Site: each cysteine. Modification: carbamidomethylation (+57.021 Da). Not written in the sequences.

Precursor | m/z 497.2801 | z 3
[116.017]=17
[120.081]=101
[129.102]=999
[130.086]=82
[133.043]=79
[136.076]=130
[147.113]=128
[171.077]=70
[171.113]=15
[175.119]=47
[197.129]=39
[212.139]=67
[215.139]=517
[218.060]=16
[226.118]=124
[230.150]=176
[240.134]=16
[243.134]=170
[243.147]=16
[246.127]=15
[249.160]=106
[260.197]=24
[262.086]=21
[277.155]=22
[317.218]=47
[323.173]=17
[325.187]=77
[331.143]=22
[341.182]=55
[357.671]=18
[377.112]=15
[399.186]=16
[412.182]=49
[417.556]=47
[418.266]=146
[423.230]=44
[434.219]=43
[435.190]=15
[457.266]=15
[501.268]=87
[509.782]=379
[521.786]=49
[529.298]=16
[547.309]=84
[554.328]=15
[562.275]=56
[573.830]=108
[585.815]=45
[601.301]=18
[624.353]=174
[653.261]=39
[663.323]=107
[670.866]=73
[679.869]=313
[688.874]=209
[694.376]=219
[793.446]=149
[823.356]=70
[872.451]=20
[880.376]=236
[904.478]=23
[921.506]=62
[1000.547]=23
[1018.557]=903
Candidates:
#1 LETKPQVFETGIK	firm, 99%
Mods: none; Error: -0.2 ppm; Explained intensity: 77%; Cleavages seen: 12 of 12; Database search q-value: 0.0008; Protein's organism: Synechocystis sp.; Observed mass: 1488.818 Da; Termini: one end was not made by the enzyme
Interpreted peaks:
mz,ion
147.113,y1+
260.197,y2+
317.218,y3+
418.266,y4+
547.309,y5+
694.376,y6+
793.446,y7+
921.506,y8+
1018.557,y9+
509.782,y9++
573.830,y10++
624.353,y11++
688.874,y12++
243.134,b2+
129.102,y1-H2O+
130.086,y1-NH3+
529.298,y5-H2O+
904.478,y8-NH3+
1000.547,y9-H2O+
501.268,y9-NH3++
679.869,y12-H2O++
215.139,a2+
171.113,GI internal
212.139,TK-H2O internal
226.118,PQ internal
230.150,TK internal
325.187,PQV internal
435.190,FETG internal
601.301,PQVFE internal
120.081,F immonium

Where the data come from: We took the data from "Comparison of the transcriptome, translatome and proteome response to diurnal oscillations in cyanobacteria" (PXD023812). Species: Synechocystis sp. PCC 6803 substr. GT-I. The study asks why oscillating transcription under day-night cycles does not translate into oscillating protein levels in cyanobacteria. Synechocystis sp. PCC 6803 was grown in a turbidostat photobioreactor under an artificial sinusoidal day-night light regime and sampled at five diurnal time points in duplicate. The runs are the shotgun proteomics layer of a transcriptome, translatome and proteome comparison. Recorded for this sample: strain: PCC 6803 substrain GT-I; material: cells; medium: BG-11; setting: turbidostat photobioreactor, artificial day-night light regime, 7% CO2. enzyme=trypsin. Acquired on Q Exactive HF with HCD.